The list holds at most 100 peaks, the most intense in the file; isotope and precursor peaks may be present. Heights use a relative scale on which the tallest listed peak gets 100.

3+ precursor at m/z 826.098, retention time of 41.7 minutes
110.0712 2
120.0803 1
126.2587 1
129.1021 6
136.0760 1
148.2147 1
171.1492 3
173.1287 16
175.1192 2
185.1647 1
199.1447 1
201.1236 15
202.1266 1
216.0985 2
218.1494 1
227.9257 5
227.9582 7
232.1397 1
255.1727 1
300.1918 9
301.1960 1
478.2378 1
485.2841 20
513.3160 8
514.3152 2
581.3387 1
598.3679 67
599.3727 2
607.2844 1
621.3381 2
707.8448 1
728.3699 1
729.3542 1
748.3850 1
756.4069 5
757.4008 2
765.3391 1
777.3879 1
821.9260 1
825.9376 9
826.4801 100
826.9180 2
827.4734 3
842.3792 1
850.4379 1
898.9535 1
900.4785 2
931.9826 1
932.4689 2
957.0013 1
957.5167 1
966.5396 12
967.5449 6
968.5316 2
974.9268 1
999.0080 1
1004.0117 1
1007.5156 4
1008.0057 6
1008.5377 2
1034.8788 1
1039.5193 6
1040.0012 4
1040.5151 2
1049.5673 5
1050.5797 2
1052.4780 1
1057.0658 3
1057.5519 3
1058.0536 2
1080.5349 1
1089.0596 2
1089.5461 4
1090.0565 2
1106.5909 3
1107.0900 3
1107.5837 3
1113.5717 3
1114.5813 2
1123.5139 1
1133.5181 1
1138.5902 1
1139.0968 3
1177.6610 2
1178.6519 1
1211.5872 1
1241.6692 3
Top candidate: SIVVTNYEESIKM(+15.99)PINEPALGR, probability 99%
Modifications: oxidation on M13; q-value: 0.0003; Measured neutral mass: 2475.272 Da; Stretches of unproven order: S1-I2, T5-Y7, E8-I11, P14-I15, N16-E17, P18-L20
Peak annotations: 175.12 y1, 232.14 y2, 513.32 y5, 756.41 y7, 966.54 y9, 1113.57 y10, 1241.67 y11, 621.34 y11(2+), 850.44 y15(2+), 1039.52 y18(2+), 1089.06 y19(2+), 1138.59 y20(2+), 201.12 b2, 300.19 b3, 1007.52 y18-CH4SO(2+), 1080.53 y19-NH3(2+), 1106.59 y20-CH4SO(2+), 173.13 a2, 136.08 Imm-Y, 202.13 b2 M+1, 301.20 b3 M+1, 514.32 y5 M+1, 967.54 y9 M+1, 1107.09 y20-CH4SO(2+) M+1, 1107.58 y20-CH4SO(2+) M+2, 1114.58 y10 M+1, 1139.10 y20(2+) M+1

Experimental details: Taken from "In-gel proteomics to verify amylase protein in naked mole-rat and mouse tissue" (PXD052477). Species in the dataset: Mus musculus and Heterocephalus glaber. Sample details: extract: in-gel tryptic digest. Peptides were generated by digestion with trypsin. Instrument: Orbitrap Exploris 480; fragmentation: HCD.